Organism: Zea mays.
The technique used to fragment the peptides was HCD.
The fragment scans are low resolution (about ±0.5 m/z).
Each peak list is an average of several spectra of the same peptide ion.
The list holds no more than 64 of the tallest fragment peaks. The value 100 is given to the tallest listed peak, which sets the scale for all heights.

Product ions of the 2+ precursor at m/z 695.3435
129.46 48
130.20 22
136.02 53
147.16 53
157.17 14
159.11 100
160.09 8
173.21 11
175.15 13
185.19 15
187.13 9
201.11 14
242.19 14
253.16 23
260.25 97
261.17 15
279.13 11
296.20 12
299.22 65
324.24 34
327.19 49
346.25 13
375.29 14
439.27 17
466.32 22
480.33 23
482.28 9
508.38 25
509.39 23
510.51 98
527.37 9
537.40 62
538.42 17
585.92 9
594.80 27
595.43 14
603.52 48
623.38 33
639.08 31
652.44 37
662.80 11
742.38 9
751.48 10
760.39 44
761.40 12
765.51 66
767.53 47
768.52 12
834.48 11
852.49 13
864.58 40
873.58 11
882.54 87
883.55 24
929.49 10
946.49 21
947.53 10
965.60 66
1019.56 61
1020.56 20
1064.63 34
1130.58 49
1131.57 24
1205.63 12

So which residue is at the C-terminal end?
K (lysine).

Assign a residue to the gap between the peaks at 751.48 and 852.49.
Peak-to-peak difference 101.01; matches threonine (T), residue mass 101.05.

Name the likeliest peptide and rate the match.
LAWHDAGTYDLK
ID confidence: 99%

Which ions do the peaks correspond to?
147.16,y1
260.25,y2
375.29,y3
767.53,y7
882.54,y8
1019.56,y9
510.51,y9 2+
1205.63,y10
603.52,y10 2+
639.08,y11 2+
185.19,b2
508.38,b4
623.38,b5
751.48,b7
852.49,b8
1130.58,b10
130.20,y1-NH3
242.19,y2-H2O
834.48,b8-H2O
157.17,a2
480.33,a4
595.43,a5
136.02,Imm-Y
159.11,Imm-W
768.52,y7 M+1
883.55,y8 M+1
1020.56,y9 M+1
1131.57,b10 M+1